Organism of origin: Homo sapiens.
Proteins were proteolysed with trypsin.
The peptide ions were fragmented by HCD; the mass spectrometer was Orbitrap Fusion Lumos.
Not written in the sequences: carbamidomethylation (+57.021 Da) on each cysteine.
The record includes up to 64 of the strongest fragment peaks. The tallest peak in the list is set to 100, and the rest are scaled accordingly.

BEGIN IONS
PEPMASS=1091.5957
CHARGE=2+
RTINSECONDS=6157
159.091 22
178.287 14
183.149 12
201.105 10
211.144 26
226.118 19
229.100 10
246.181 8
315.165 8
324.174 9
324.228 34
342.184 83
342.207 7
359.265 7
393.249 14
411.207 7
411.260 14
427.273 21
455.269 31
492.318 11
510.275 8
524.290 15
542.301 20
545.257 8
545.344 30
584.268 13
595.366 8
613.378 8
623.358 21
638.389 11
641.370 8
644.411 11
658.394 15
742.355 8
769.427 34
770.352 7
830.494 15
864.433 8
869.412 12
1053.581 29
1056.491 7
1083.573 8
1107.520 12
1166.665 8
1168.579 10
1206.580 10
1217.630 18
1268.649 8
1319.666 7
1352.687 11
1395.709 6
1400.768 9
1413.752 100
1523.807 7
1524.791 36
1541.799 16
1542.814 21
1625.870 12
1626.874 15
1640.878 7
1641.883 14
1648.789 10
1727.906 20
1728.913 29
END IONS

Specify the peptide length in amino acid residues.
A total of 19 residues.

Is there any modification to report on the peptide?
None.

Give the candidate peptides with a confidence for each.
MPLLSVQPVSNADWVWLVK (firm, 99%)

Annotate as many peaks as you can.
y12 (1413.752), b3 (342.184), y13-NH3 (1524.791), b7 (769.427), PLL internal (324.228), b4 (455.269), y4 (545.344), y15 M+1 (1728.913), PL internal (211.144), W immonium (159.091), b6-H2O (623.358), a4 (427.273), y13 M+1 (1542.814), b5 (542.301), y15 (1727.906), QP internal (226.118), y10 (1217.630), y13 (1541.799), b5-H2O (524.290), y6 (830.494), PLLS internal (411.260), PVSNAD internal (584.268), PL-CO internal (183.149), b13 (1352.687), y5 (644.411), PLLSVQ internal (638.389), b2 (229.100), a2 (201.105), b3-H2O (324.174), y2 (246.181), b6 (641.370), a6 (613.378), SVQ internal (315.165), y3 (359.265), y13-H2O (1523.807), y14 (1640.878)

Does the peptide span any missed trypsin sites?
Count: 0.

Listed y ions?
y2, y3, y4, y5, y6, y10, y12, y13, y14 and y15.

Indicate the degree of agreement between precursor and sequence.
Taking 1091.5901 as the calculated m/z, the error equals +5.1 ppm.